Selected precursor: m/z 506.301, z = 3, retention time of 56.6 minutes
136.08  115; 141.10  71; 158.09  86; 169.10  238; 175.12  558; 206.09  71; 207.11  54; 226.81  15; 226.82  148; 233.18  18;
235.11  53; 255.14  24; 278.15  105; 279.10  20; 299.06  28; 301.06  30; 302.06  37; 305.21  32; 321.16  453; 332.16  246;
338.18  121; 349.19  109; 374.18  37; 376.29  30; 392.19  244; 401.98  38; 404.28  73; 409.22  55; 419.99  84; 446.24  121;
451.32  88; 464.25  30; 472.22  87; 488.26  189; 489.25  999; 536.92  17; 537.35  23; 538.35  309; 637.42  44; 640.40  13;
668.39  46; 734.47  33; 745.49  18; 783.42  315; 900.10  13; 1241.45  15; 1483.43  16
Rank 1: (tmtpro)-VTYDPVSK(tmtpro)
Match probability: 99%
Mods: a TMTpro tag on the N-terminus and a TMTpro tag on K8; Monoisotopic mass: 1515.8794 Da; Matched intensity: 20%; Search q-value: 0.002; Precursor neutral mass: 1515.881 Da; Stretches of unproven order: T2-Y3
Labelled peaks: b4 at 783.42 | y2 at 538.35 | immonium Y at 136.08 | y1 at 451.32 | b1 at 404.28 | b3 at 668.39 | y3 at 637.42 | y4 at 734.47 | whole tag at 305.21 | a1 at 376.29 | a3 at 640.40

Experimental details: Protein cleavage by trypsin. Instrument = Orbitrap Fusion Lumos.